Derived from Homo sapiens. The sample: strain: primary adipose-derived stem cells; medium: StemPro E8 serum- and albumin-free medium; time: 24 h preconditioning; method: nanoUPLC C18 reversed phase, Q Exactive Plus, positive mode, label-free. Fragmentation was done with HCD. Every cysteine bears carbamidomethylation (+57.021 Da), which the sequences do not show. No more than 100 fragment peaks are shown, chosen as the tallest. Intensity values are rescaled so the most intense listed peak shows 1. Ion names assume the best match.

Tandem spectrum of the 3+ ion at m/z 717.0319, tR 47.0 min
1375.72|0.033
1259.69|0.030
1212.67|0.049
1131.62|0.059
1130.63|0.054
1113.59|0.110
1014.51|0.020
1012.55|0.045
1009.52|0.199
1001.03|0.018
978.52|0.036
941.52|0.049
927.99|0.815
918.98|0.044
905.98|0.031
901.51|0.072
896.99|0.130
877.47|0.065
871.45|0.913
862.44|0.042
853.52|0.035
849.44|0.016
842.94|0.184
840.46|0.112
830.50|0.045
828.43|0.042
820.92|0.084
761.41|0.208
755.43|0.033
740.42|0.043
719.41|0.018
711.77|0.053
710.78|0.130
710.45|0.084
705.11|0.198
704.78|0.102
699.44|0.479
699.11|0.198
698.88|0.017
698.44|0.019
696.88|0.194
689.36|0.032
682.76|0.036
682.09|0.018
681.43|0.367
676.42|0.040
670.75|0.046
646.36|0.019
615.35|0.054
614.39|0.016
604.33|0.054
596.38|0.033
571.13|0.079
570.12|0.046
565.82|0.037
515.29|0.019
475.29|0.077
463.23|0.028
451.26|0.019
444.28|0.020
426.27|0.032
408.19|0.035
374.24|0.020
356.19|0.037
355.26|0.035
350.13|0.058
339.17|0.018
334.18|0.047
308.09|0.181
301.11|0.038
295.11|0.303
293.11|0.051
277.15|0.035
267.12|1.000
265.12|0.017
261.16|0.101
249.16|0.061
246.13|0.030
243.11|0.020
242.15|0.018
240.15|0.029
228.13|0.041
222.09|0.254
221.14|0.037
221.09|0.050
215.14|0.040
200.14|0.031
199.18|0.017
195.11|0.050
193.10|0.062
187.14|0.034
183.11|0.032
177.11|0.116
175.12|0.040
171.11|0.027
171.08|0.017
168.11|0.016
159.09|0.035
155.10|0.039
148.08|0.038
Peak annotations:
- 267.12: a2
- 871.45: y15^2
- 927.99: y16^2
- 295.11: b2
- 761.41: y13^2
- 1009.52: y17^2
- 696.88: y12^2
- 842.94: y14^2
- 1113.59: y10-NH3
- 193.10: internal GY-CO
- 249.16: internal YL-CO
- 1131.62: y10 13C
- 350.13: internal GYE
- 615.35: y11^2
- 1130.63: y10
- 293.11: internal YE
- 221.09: internal GY
- 1212.67: y11-NH3
- 941.52: y8-NH3
- 334.18: internal YLG
- 1012.55: y9-NH3
- 918.98: y16-H2O^2
- 862.44: y15-H2O^2
- 828.43: y7-NH3
- 228.13: internal NL
- 565.82: y10^2
- 277.15: internal YL
- 408.19: b3
- 1375.72: y12-NH3
- 689.36: y6
- 200.14: internal NL-CO
- 171.11: internal LG
- 515.29: y9^2
- 265.12: internal YE-CO
Proposed peptide: MYLGYEYVTAIRNLREGT
Assignment confidence: confident
Modifications: none
Source protein: Serotransferrin (TF, P02787)
Residues: 332-349
Precursor neutral mass: 2148.074 Da
Order not fixed by the main ion series: A10-R12, N13-T18